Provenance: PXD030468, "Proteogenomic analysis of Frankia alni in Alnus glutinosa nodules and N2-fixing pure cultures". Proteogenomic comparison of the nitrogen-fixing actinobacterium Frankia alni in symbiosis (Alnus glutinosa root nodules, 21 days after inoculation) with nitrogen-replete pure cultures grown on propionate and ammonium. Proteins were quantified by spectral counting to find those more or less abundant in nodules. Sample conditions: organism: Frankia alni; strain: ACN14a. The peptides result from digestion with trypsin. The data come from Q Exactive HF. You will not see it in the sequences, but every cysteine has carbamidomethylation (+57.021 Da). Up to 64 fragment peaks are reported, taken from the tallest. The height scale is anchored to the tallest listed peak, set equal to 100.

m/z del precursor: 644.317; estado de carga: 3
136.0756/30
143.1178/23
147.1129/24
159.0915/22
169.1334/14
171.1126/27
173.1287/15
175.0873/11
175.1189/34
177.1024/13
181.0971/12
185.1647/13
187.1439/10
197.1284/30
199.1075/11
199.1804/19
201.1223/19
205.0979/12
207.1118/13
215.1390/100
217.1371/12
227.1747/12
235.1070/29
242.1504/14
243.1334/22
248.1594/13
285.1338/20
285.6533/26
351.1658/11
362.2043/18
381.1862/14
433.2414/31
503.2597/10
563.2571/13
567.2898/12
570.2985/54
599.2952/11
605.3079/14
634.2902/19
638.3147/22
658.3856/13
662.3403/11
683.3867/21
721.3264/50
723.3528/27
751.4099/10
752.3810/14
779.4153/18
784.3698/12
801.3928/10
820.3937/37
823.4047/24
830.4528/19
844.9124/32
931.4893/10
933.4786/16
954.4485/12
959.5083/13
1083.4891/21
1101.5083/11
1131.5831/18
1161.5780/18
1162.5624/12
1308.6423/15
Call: ELSGVHFAMEFLHANTK - high
Modified residues: none
Molecular formula: C87H131N23O25S
Monoisotopic mass: 1929.9407 Da
Explained intensity: 49%
Bonds covered: 13 of 16
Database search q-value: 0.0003
Neutral mass: 1929.929 Da
Order not shown by the fragments: E1-L2, G4-V5, A8-M9
Annotation: 147.11 = y1, 173.13 = internal-LS-CO, 201.12 = internal-LS, 215.14 = a2, 243.13 = b2, 248.16 = y2, 285.13 = internal-HF, 285.65 = y5^2, 362.20 = y3, 381.19 = internal-SGVH, 433.24 = y4, 570.30 = y5, 605.31 = b6-H2O, 638.31 = prec-H2O^3, 683.39 = y6, 723.35 = y12^2, 752.38 = b7-H2O, 801.39 = y14^2, 823.40 = b8-H2O, 830.45 = y7, 844.91 = y15^2, 954.45 = b9-H2O, 959.51 = y8, 1083.49 = b10-H2O, 1101.51 = b10, 1161.58 = y10, 1308.64 = y11